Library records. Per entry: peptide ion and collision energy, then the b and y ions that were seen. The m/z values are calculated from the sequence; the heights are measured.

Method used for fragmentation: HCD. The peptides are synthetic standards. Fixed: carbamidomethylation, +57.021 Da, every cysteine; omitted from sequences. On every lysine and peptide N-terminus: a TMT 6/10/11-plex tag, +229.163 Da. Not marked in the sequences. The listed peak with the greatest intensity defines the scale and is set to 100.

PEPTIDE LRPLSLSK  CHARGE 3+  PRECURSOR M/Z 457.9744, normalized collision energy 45
250.181 14 b2^2+
298.708 4 b3^2+
343.254 55 b1
355.250 6 b4^2+
376.276 39 y1
398.766 12 b5^2+
463.308 100 y2
498.824 4 b7^2+
499.355 10 b2
576.392 25 y3
596.408 4 b3
663.424 39 y4
709.492 4 b4
776.508 10 y5
796.524 6 b5
873.561 16 y6
909.608 2 b6
996.640 4 b7

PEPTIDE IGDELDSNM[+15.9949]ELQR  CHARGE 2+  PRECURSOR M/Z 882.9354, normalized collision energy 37
175.119 58 y1
303.178 11 y2
343.254 64 b1
400.276 12 b2
416.262 36 y3
515.303 100 b3
545.304 16 y4
644.345 42 b4
757.429 22 b5
806.383 1 y6
872.456 75 b6
893.415 7 y7
959.488 15 b7
1073.531 20 b8
1250.568 2 y10
1349.609 1 b10
1422.617 2 y12

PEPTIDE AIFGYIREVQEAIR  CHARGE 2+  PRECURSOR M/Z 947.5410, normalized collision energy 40
175.119 82 y1
288.203 9 y2
301.207 100 b1
359.240 34 y3
414.291 51 b2
488.283 5 y4
561.360 21 b3
590.340 7 b8^2+
618.381 29 b4
703.903 7 b10^2+
715.410 19 y6
768.425 38 b11^2+
781.445 42 b5
803.943 13 b12^2+
844.452 11 y7
860.485 8 b13^2+
894.529 19 b6
1050.630 7 b7
1278.741 8 b9
1535.842 9 b11

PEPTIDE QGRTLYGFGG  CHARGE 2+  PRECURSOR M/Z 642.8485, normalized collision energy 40
133.061 97 y2
280.129 80 y3
337.151 20 y4
358.229 93 b1
393.245 60 b5^2+
415.250 30 b2
474.777 60 b6^2+
500.214 20 y5
503.288 100 b7^2+
571.351 27 b3
576.822 33 b8^2+
605.333 23 b9^2+
672.399 17 b4
785.483 20 b5
927.468 70 y9
948.546 13 b6
1005.568 50 b7

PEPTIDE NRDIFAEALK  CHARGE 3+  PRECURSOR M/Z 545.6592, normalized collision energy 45
250.661 11 b2^2+
308.174 100 b3^2+
344.213 10 b1
364.716 11 b4^2+
376.276 78 y1
438.250 22 b5^2+
473.769 18 b6^2+
489.360 40 y2
500.314 6 b2
538.290 44 b7^2+
560.397 37 y3
573.809 11 b8^2+
615.341 18 b3
630.351 1 b9^2+
689.440 17 y4
728.425 7 b4
760.477 16 y5
875.494 9 b5
907.545 7 y6
946.531 8 b6
1020.629 2 y7
1075.573 28 b7
1146.610 7 b8
1259.695 1 b9

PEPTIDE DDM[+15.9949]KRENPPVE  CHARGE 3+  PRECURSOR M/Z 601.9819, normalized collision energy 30
148.060 26 y1
344.182 12 y3
345.197 35 b1
441.234 100 y4
460.224 71 b2
482.762 6 b4^2+
555.277 6 y5
560.813 6 b5^2+
599.343 15 y8^2+
625.334 18 b6^2+
672.861 56 y9^2+
682.356 65 b7^2+
730.374 15 y10^2+
730.882 15 b8^2+
779.408 6 b9^2+
828.943 12 b10^2+

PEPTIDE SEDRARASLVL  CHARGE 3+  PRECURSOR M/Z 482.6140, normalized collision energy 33
132.102 27 y1
231.170 12 y2
359.190 8 b4^2+
443.285 54 y8^2+
446.245 54 b2
500.799 100 y9^2+
551.794 4 b8^2+
561.272 23 b3
608.336 23 b9^2+
657.870 15 b10^2+
729.462 4 y7

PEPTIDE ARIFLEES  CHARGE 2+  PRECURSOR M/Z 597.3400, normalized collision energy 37
106.050 16 y1
235.092 5 y2
301.207 3 b1
359.234 24 b4^2+
415.776 17 b5^2+
457.308 9 b2
480.297 100 b6^2+
544.819 73 b7^2+
717.461 6 b4
830.545 9 b5
959.588 17 b6
1088.630 4 b7

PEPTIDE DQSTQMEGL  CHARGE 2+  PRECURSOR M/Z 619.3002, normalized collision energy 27
132.102 13 y1
189.123 23 y2
318.166 7 y3
345.197 7 b1
449.206 6 y4
473.256 8 b2
560.288 17 b3
661.335 22 b4
789.394 100 b5
920.435 53 b6
1049.477 18 b7
1106.499 7 b8

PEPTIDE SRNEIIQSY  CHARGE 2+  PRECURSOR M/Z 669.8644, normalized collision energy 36
182.081 35 y1
269.113 19 y2
317.202 2 b1
358.698 100 b4^2+
397.172 6 y3
415.240 51 b5^2+
471.782 40 b6^2+
473.303 4 b2
535.811 79 b7^2+
579.327 20 b8^2+
587.346 5 b3
716.389 49 b4
829.473 51 b5
942.557 38 b6
1022.527 2 y8
1070.616 14 b7
1157.648 2 b8

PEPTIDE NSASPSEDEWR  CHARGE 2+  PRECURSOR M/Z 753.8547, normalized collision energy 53
175.119 100 y1
344.213 50 b1
361.198 61 y2
431.245 48 b2
490.241 15 y3
502.282 33 b3
589.314 20 b4
605.268 3 y4
773.399 1 b6
918.395 1 y7
1017.469 1 b8

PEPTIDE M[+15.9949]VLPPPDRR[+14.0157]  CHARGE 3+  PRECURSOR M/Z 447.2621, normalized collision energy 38
173.121 73 y2^2+
189.135 97 y1
230.635 2 y3^2+
279.161 6 y4^2+
327.688 33 y5^2+
345.236 45 y2
376.214 87 y6^2+
377.206 49 b1
432.756 12 y7^2+
460.263 5 y3
476.274 100 b2
482.290 14 y8^2+
557.315 30 y4
576.326 4 b8^2+
589.358 46 b3
654.368 34 y5
751.421 22 y6

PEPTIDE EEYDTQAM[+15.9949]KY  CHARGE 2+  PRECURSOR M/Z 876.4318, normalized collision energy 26
359.213 16 b1
488.255 25 b2
539.339 12 y2
651.319 14 b3
686.374 8 y3
757.412 10 y4
766.346 100 b4
785.895 56 b9^2+
885.470 9 y5
986.518 71 y6
995.452 23 b6
1066.489 25 b7
1101.545 14 y7
1264.608 22 y8

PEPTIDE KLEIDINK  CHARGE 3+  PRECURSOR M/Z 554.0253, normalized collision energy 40
294.218 16 b1^2+
350.760 11 b2^2+
376.276 21 y1
415.281 62 b3^2+
471.823 8 b4^2+
490.319 32 y2
529.337 100 b5^2+
585.879 7 b6^2+
587.428 9 b1
603.403 38 y3
642.900 8 b7^2+
718.430 25 y4
829.555 11 b3
831.514 15 y5
960.556 9 y6
1057.666 23 b5
1073.640 11 y7
1170.750 2 b6
1284.793 3 b7